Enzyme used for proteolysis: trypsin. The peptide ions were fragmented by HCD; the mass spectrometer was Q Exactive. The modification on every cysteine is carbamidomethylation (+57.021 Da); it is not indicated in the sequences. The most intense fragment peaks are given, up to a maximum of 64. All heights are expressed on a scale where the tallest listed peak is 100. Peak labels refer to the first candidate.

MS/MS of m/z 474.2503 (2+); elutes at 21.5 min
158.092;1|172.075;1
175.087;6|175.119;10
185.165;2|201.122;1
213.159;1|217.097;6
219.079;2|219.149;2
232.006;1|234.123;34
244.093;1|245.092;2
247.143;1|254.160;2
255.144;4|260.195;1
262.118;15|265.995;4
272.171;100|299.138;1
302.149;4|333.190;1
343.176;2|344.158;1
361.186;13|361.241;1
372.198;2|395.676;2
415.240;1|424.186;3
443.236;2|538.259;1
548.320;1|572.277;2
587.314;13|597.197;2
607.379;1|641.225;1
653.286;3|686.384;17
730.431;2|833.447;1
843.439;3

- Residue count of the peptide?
  8 residues in total.

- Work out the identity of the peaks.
  158.09  y1-17
175.12  y1
185.17  internal VI-28
201.12  internal IS
213.16  internal VI
219.15  internal FV-28
234.12  a2
245.09  b2-17
247.14  internal FV
254.16  y2-18
255.14  y2-17
262.12  b2
272.17  y2
333.19  a3
343.18  b3-18
344.16  b3-17
361.19  b3
587.31  y5
686.38  y6
833.45  y7

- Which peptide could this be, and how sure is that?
  NFVISDPR, probability 0.99

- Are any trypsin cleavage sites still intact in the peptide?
  Missed sites: 0.

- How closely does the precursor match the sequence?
  The calculated m/z equals 474.2509; accordingly, the error equals -1.2 ppm.

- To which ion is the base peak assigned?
  The signal at m/z 272.171 corresponds to y2, namely the last 2 residues (PR), charge 1+.